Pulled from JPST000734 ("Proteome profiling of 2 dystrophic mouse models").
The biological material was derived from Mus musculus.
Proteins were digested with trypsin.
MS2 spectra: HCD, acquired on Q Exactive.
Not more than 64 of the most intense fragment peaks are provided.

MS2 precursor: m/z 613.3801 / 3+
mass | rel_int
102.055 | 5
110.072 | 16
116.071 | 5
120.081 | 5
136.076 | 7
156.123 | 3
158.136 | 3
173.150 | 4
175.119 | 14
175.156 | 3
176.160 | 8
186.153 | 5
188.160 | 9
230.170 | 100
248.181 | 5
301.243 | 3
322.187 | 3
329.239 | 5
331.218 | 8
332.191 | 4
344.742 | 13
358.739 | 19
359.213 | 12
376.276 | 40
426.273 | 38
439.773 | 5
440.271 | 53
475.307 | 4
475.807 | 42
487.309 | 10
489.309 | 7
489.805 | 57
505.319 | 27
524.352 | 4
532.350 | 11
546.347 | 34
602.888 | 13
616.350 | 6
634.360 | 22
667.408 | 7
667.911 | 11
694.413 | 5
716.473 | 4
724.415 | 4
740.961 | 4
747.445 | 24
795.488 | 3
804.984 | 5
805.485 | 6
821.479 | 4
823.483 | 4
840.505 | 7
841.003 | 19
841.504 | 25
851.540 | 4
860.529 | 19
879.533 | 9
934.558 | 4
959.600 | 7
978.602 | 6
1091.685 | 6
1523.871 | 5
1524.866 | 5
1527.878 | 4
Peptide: [TMT6plex]-EK[TMT6plex]YVLLEEK[TMT6plex]
Chance of being right: 0.99
Calculated monoisotopic mass: 1837.1169 Da; Error: +0.8 ppm; Matched intensity: 62%; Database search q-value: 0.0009; Protein: Alpha-2-macroglobulin receptor-associated protein (Lrpap1, P55302); Order not fixed by the main ion series: none
Peak assignments:
376.276  y1 +K[TMT6plex]
505.319  y2 +E
634.360  y3 +E
747.445  y4 +L
860.529  y5 +L
959.600  y6 +V
359.213  b1 +[TMT6plex]-E
716.473  b2 +K[TMT6plex]
358.739  b2^2+
879.533  b3 +Y
440.271  b3^2+
978.602  b4 +V
489.805  b4^2+
1091.685  b5 +L
546.347  b5^2+
602.888  b6^2+ +L
667.408  b7^2+ +E
487.309  y2-H2O
616.350  y3-H2O
331.218  a1
851.540  a3
489.309  int YVLL
102.055  imm. E
136.076  imm. Y
230.170  cleaved tag
667.911  b7^2+ iso1